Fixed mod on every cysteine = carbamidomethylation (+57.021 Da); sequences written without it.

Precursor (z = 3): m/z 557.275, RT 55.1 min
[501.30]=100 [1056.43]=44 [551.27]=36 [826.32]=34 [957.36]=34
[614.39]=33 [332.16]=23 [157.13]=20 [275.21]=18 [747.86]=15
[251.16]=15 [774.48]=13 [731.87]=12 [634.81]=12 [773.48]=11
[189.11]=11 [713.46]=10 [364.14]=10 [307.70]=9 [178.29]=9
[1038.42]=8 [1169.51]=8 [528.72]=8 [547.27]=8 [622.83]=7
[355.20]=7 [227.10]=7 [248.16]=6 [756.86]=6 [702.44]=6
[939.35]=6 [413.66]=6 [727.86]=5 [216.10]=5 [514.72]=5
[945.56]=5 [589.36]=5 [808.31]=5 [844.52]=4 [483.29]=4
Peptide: SGASVGIDDMVIPEKK + an aluminium ion in place of three protons (+23.958 Da) (site open)
Probability correct: 40%
Runners-up: none in contention
Assignments: b3 = 216.10, int PE = 227.10, y4^2 = 251.16, y2 = 275.21, y5^2 = 307.70, int PEK = 355.20, y4-H2O = 483.29, y4 = 501.30, parent-H2O^3 = 551.27, y5 = 614.39, y11^2 = 634.81, y6 = 713.46, y13^2 = 727.86, b9-H2O = 808.31, b9 = 826.32, b10-H2O = 939.35, b10 = 957.36, b11-H2O = 1038.42, b11 = 1056.43, b12 = 1169.51

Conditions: Source species: Escherichia coli. The protease used was trypsin. Mass spectrometer: Orbitrap Fusion Lumos. Fragmentation method: HCD.